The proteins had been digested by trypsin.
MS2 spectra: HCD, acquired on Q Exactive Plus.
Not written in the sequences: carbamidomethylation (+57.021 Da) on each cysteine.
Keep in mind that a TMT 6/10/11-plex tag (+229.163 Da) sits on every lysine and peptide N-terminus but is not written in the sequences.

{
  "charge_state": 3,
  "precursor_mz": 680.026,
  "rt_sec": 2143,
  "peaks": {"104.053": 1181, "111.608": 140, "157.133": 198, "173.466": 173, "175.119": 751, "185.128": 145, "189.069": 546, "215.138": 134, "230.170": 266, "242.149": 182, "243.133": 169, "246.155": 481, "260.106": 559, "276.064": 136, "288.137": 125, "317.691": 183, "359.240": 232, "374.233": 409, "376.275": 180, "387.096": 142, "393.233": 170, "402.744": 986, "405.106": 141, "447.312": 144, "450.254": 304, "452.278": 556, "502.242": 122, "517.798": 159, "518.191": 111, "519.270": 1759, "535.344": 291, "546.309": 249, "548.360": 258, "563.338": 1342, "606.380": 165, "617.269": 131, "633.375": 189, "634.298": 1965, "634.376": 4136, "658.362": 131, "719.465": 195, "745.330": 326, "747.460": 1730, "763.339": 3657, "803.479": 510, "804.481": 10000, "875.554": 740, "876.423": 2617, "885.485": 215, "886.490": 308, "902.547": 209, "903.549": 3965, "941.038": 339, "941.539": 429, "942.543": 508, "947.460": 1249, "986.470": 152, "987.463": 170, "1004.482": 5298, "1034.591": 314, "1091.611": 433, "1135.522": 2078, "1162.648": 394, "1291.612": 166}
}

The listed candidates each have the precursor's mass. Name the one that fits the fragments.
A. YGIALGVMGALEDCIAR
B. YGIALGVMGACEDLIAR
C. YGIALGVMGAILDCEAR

YGIALGVMGALEDCIAR, choice A. The b and y ion matches total 21 for A, 18 for B and 18 for C.

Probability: 0.99
Assignments:
y1+ +R: 175.12
y2+ +A: 246.16
y3+ +I: 359.24
y4+ +C: 519.27
y5+ +D: 634.30
y6+ +E: 763.34
y7+ +L: 876.42
y8+ +A: 947.46
y9+ +G: 1004.48
y10+ +M: 1135.52
y12+ +GV: 1291.61
b1+ +Y: 393.23
b2+ +G: 450.25
b3+ +I: 563.34
b4+ +A: 634.38
b5+ +L: 747.46
b6+ +G: 804.48
b7+ +V: 903.55
b8+ +M: 1034.59
b9+ +G: 1091.61
b10+ +A: 1162.65
y4-NH3+: 502.24
y5-NH3+: 617.27
y6-H2O+: 745.33
y9-H2O+: 986.47
y9-NH3+: 987.46
a3+: 535.34
a4+: 606.38
a5+: 719.47
a7+: 875.55
int IA-CO: 157.13
int IA: 185.13
int MG: 189.07
int LE-CO: 215.14
int GIA: 242.15
int LE: 243.13
int MGA: 260.11
int DC: 276.06
int GVM: 288.14
int EDC-H2O: 387.10
int EDC: 405.11
int LEDC: 518.19
M immonium: 104.05
tag ion: 230.17